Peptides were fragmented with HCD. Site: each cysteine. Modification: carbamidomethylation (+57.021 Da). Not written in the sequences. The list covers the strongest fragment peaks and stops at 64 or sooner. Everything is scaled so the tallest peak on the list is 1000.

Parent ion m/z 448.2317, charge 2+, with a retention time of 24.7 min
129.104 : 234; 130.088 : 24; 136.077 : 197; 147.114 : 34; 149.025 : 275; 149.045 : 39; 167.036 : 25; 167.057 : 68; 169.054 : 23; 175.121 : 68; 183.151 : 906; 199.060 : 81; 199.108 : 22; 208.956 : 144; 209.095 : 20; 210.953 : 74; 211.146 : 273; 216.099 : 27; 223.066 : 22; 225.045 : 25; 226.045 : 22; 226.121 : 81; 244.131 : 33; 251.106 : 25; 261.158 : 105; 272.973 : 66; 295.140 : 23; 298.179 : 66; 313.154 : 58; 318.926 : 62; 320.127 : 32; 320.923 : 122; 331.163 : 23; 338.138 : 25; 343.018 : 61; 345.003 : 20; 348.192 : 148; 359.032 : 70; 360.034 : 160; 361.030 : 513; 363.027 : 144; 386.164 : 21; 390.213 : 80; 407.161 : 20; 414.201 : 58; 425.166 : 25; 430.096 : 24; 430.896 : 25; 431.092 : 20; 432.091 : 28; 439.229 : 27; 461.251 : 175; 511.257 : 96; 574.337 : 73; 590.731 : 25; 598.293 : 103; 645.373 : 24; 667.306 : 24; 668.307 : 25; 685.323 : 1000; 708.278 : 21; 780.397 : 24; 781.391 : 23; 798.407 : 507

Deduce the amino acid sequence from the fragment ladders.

The precursor has m/z 448.2317 and charge 2+, which gives a neutral mass of 894.449 Da.

y fragments, read from the C-terminus, starting with one water and one proton (19.018):
y1 147.114: +128.096 = K
y2 261.158: +114.044 = N
y3 348.192: +87.034 = S
y4 511.257: +163.065 = Y
y5 598.293: +87.036 = S
y6 685.323: +87.030 = S
y7 798.407: +113.084 = L/I
Gap from the last y ion to MH+: 97.05 = P

Starting from a proton (1.007), the b series reads from the N-terminus:
b2 211.146: +210.139 = a gap that fits L/I + P (order open)
b3 298.179: +87.033 = S

The matched peptide reads PLSSYSNK and has a calculated mass of 894.445 Da. The ladders do not distinguish L from I.

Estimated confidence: 99%
Peak assignments: 685.323 -> y(6), 183.151 -> a(2), 798.407 -> y(7), 211.146 -> b(2), 129.104 -> y(1)-H2O, 136.077 -> Imm-Y, 348.192 -> y(3), 261.158 -> y(2), 598.293 -> y(5), 511.257 -> y(4), 298.179 -> b(3), 147.114 -> y(1), 244.131 -> y(2)-NH3, 320.127 -> int. SSY-H2O, 439.229 -> p-H2O^2, 251.106 -> int. SY, 338.138 -> int. SSY, 667.306 -> y(6)-H2O, 780.397 -> y(7)-H2O, 130.088 -> y(1)-NH3, 331.163 -> y(3)-NH3